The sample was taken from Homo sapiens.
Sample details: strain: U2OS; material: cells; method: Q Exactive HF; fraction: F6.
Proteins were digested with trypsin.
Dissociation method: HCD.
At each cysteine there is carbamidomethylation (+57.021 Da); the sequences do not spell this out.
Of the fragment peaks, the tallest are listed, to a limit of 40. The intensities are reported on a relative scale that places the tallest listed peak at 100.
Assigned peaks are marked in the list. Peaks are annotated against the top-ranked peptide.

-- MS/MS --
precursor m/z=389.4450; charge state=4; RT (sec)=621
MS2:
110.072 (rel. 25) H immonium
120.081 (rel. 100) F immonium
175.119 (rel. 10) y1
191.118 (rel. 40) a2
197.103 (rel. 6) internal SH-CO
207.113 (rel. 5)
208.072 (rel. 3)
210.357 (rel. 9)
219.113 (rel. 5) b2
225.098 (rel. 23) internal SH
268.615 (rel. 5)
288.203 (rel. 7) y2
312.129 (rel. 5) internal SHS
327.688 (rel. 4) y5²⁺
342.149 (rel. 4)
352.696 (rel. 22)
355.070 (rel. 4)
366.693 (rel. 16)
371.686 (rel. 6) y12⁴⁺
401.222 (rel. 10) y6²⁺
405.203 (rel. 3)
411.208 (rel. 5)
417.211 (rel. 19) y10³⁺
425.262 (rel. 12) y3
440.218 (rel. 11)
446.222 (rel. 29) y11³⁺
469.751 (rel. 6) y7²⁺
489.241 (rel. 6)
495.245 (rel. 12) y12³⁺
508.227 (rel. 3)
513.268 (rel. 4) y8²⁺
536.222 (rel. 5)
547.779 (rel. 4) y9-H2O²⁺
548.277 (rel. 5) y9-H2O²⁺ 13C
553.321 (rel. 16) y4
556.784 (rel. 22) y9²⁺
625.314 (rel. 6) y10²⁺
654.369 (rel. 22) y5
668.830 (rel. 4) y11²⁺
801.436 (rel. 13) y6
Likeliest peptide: AFSHSSHFTQHLR - confident
Calculated mass: 1553.7488 Da; Precursor mass error: +1.4 ppm; Explained intensity: 80%; Backbone bonds with an ion: 12 of 12; From protein: Zinc finger protein GLI4 (GLI4, P10075); Organism: Homo sapiens; Order not shown by the fragments: none